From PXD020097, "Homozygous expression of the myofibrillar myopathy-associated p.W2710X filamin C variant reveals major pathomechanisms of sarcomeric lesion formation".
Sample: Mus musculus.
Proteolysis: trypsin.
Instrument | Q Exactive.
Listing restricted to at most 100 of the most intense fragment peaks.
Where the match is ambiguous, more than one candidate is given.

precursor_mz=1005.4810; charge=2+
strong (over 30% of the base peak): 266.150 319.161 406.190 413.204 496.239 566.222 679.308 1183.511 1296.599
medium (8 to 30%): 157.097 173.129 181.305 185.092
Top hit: SLPSVETLGC(cam)TSVIC(cam)SD(cam)K 35%; alternatively other 65%
Peaks accounted for: internal PS-CO at 157.097, a2 at 173.129, internal PS at 185.092, y2 at 319.161, y3 at 406.190, internal PSVE at 413.204, y4 at 566.222, y5 at 679.308, y10 at 1183.511, y11 at 1296.599